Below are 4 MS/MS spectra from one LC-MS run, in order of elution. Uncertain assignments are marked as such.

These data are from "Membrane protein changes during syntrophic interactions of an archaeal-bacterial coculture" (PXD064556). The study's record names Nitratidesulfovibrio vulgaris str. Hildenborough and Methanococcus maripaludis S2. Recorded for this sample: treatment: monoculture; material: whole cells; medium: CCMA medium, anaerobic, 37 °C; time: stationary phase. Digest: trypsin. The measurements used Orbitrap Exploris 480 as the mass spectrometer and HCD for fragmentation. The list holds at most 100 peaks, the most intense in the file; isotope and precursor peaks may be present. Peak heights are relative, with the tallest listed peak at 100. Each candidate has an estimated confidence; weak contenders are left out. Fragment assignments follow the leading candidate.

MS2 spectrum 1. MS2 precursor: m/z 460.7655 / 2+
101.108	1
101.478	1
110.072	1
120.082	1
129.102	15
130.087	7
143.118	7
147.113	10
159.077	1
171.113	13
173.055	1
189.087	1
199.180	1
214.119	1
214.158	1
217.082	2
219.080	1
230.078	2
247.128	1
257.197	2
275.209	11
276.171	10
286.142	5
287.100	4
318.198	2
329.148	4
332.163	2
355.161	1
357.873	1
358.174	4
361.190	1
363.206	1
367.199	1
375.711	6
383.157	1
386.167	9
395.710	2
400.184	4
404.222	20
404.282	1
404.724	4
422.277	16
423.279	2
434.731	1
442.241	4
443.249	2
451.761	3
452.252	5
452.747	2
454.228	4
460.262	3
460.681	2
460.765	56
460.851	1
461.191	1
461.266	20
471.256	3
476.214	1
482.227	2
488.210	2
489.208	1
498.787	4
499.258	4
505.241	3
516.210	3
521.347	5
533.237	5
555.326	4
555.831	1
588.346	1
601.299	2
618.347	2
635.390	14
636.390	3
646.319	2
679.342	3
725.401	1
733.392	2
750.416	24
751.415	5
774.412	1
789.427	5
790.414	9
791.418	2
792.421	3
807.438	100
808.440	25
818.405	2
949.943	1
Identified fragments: 101.108 [imm(K)], 120.082 [imm(F)], 129.102 [y1-H2O], 130.087 [y1-NH3], 143.118 [imm(K(ac))], 147.113 [y1], 257.197 [y2-H2O], 275.209 [y2], 286.142 [b2], 318.198 [y5^2], 383.157 [b3-NH3], 400.184 [b3], 451.761 [precursor-H2O^2], 452.252 [precursor-NH3^2], 460.765 [precursor^2], 461.266 [precursor^2+i], 521.347 [y4], 635.390 [y5], 636.390 [y5+i], 646.319 [b5], 774.412 [b6]
Candidate peptides:
* DK(ac)NFVKK - outside chance
* K(ac)DNFVKK - outside chance
* (ac)-DKNFVKK - outside chance

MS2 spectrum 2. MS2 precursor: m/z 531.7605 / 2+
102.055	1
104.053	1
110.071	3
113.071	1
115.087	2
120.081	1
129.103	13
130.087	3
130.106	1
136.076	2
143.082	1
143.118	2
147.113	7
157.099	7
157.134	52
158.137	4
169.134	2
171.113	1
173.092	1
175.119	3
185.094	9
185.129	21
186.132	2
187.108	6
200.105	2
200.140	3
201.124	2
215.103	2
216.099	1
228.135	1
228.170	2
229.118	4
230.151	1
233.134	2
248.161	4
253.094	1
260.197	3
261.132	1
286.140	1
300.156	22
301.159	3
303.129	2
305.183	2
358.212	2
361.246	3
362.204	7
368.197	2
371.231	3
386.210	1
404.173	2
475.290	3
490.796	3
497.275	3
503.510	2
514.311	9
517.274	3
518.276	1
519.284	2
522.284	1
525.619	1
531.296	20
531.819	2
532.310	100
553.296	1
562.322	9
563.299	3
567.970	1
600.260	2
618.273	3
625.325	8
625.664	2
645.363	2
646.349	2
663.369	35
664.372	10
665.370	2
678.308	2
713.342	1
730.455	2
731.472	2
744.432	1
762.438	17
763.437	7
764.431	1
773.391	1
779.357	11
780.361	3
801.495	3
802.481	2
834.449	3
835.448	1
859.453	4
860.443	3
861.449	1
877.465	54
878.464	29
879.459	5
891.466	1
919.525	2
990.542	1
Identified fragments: none made
Candidate peptides: unknown
Seems to contain ions of: ALDVTSNTLK (2+, m/z 531.30): 147.113 [y1], 185.129 [b2], 260.197 [y2], 300.156 [b3], 361.246 [y3], 475.290 [y4], 562.322 [y5], 663.369 [y6], 762.438 [y7], 877.465 [y8], 990.542 [y9]

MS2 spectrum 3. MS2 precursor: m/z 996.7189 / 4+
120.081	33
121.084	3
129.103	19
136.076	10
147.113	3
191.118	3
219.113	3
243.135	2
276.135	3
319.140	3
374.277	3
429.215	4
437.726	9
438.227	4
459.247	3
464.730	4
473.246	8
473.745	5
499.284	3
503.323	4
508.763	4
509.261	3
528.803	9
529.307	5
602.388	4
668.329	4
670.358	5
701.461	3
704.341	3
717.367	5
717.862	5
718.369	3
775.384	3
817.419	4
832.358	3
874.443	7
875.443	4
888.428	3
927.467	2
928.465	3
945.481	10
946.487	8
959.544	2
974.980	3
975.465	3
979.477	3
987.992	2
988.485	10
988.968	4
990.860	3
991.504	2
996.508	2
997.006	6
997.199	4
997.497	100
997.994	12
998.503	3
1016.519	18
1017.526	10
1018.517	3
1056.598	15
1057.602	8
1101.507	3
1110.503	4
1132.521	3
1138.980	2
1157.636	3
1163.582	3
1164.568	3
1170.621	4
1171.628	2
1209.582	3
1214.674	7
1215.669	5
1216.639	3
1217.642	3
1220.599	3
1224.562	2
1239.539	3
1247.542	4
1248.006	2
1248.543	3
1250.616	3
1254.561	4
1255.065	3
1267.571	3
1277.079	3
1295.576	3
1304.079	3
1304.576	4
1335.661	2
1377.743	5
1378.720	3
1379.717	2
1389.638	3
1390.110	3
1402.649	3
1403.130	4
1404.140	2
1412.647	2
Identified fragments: none made
Candidate peptides: unidentified

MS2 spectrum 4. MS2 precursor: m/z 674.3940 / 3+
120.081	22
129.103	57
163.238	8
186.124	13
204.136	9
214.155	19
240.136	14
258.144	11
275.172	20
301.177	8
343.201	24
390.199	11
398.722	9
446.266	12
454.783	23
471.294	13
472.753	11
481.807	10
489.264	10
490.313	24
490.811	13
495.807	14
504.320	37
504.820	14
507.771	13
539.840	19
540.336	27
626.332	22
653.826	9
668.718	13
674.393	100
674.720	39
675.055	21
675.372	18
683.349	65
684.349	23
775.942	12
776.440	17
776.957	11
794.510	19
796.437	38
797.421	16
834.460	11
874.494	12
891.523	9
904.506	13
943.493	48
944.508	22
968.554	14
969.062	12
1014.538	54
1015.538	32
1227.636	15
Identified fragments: none made
Candidate peptides: no peptide assigned